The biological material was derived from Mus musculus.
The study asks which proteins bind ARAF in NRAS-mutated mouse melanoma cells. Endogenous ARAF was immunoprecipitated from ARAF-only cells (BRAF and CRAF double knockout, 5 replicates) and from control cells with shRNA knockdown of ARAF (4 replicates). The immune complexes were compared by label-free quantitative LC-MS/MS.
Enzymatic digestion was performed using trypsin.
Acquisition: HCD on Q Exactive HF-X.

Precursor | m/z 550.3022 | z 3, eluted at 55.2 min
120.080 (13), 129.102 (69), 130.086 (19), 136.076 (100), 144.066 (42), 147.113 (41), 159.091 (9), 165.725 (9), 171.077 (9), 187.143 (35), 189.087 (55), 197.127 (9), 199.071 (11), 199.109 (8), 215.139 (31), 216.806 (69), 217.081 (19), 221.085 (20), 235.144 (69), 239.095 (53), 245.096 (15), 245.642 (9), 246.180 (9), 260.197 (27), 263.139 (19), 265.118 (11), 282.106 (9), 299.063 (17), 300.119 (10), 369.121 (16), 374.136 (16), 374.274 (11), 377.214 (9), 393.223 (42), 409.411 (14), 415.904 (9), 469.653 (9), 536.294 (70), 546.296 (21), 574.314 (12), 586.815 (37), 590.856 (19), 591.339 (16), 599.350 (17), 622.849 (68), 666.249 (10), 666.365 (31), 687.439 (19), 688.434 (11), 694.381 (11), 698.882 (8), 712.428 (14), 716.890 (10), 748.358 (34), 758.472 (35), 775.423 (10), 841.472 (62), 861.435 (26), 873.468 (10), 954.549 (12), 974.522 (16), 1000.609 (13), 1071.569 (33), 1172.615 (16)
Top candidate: VYTITPLLSDNREK
Confidence: 0.99
Modifications: none | Formula: C73H121N19O24 | Precursor error: +1.0 ppm | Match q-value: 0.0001 | Protein: Beta-arrestin-2 (Arrb2, Q91YI4) | Location: 273-286 | Taxon: Mus musculus | Precursor neutral mass: 1647.885 Da | Order not shown by the fragments: T3-I4, S9-D10, N11-E13
Fragment annotation: 147.113 is y1, 546.296 is y4, 748.358 is y6, 861.435 is y7, 974.522 is y8, 1071.569 is y9, 536.294 is y9^2, 1172.615 is y10, 586.815 is y10^2, 775.423 is y13^2, 263.139 is b2, 129.102 is y1-18, 130.086 is y1-17, 235.144 is a2, 136.076 is Imm-Y